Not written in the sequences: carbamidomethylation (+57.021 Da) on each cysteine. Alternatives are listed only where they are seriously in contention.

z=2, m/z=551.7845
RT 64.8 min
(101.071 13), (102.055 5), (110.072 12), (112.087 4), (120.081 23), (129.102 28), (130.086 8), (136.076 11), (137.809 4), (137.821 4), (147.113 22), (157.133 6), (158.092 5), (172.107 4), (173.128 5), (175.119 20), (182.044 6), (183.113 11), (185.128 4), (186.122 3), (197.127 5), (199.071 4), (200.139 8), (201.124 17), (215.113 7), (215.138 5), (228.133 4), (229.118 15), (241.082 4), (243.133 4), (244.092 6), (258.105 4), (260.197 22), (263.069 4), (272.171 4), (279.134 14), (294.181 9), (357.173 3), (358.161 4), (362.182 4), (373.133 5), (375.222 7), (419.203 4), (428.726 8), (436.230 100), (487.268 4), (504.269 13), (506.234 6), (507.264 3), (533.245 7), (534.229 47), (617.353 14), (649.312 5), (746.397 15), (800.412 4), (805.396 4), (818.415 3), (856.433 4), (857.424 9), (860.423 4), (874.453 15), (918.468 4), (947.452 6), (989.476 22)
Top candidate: LDQEIEDLK
P(correct): 99%
Precursor error: -0.8 ppm
Precursor neutral mass: 1101.554 Da
Stretches of unproven order: none
Peaks accounted for: 147.11 [y1], 260.20 [y2], 375.22 [y3], 504.27 [y4], 617.35 [y5], 746.40 [y6], 874.45 [y7], 989.48 [y8], 229.12 [b2], 357.17 [b3], 129.10 [y1-H2O], 130.09 [y1-NH3], 856.43 [y7-H2O], 857.42 [y7-NH3], 428.73 [y7-H2O^2], 201.12 [a2], 358.16 [int. IED], 373.13 [int. DQE], 101.07 [Q immonium], 102.06 [E immonium]

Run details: Digestion of the proteins employed trypsin. Fragmentation | HCD.